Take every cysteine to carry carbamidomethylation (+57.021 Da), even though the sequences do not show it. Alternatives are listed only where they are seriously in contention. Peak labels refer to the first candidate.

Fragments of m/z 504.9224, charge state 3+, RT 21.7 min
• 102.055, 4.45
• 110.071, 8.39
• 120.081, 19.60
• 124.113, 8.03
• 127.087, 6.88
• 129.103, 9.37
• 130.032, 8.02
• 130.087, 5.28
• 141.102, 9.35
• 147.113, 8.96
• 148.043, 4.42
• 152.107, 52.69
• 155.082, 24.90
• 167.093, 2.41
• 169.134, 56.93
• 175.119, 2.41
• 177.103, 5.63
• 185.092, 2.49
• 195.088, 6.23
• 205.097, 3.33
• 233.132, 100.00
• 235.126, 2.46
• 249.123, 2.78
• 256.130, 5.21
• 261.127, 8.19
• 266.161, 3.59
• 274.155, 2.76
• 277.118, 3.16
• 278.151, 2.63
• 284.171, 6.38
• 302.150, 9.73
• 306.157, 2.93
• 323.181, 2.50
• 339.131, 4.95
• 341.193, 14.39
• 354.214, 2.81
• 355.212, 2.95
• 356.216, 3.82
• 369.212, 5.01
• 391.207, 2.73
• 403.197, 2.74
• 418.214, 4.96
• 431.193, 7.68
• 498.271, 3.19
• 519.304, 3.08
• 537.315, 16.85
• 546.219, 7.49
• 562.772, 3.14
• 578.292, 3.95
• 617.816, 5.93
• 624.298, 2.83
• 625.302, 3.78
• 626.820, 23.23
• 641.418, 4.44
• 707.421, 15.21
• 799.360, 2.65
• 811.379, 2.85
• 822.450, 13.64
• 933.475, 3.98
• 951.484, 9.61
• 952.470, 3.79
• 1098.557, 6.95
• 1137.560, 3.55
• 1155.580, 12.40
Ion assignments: 147.113 y1 +K, 284.171 y2 +H, 341.193 y3 +G, 537.315 y4 +K(+68.03), 707.421 y6 +GI, 354.214 y6²⁺, 822.450 y7 +D, 951.484 y8 +E, 1098.557 y9 +F, 1155.580 y10 +G, 578.292 y10²⁺, 626.820 y11²⁺ +P, 418.214 y11³⁺, 261.127 b2 +M(+15.99)I, 129.103 y1-H2O, 130.087 y1-NH3, 266.161 y2-H2O, 323.181 y3-H2O, 519.304 y4-H2O, 933.475 y8-H2O, 1137.560 y10-H2O, 617.816 y11-H2O²⁺, 498.271 b5-CH4SO, 799.360 b8-CH4SO, 233.132 a2, 127.087 internal-PG-CO, 155.082 internal-PG, 167.093 internal-GH-CO, 177.103 internal-GF-CO, 195.088 internal-GH, 205.097 internal-GF, 249.123 internal-FE-CO, 277.118 internal-FE, 302.150 internal-PGF, 391.207 internal-K(+68.03)GH, 431.193 internal-PGFE, 546.219 internal-PGFED, 102.055 E immonium, 110.071 H immonium, 120.081 F immonium
First choice: M(+15.99)IPGFEDGIK(+68.03)GHK
P(correct): 0.99
Theoretical neutral mass: 1511.7443 Da
Mass error: +0.7 ppm
Bond coverage: 10 of 12
Organism: Escherichia coli
Precursor neutral mass: 1511.745 Da
Residues whose order the peaks leave open: M1-I2, G8-I9

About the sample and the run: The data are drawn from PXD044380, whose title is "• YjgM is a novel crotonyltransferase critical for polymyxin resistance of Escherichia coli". Sample: Escherichia coli. Experimental condition: material: whole-cell protein; genotype: wild type; extract: crotonyl-lysine peptide enrichment. Enzyme: trypsin. Acquisition details: instrument Q Exactive, fragmentation HCD.